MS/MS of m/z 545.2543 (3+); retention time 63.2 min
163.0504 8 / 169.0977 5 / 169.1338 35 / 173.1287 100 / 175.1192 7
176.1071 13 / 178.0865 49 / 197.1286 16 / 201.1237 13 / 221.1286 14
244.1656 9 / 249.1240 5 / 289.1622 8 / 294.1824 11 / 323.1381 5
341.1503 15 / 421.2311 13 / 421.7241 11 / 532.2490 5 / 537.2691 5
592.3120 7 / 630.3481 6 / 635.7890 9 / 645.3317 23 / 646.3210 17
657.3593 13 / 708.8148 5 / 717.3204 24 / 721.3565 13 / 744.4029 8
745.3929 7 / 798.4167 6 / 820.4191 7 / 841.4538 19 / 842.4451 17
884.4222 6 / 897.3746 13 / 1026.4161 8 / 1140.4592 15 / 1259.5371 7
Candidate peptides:
- SIYGERFEDENFK	0.90
Precursor mass error: -0.6 ppm | Cleavages seen: 4 of 12 | Measured neutral mass: 1632.741 Da | Order not shown by the fragments: S1-I2, G4-D9, E10-N11, F12-K13
Fragment annotation: a2 173.13, y11++ 717.32, b2 201.12, y2 294.18, y10++ 635.79, y4 537.27, y11-NH3++ 708.81

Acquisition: Sample organism: Bombyx mori. Conditions of this sample: material: whole animal; time: egg, freshly laid (white); stage: egg. Peptides were produced with trypsin as the protease. Spectra were recorded on Orbitrap Exploris 480 using HCD fragmentation.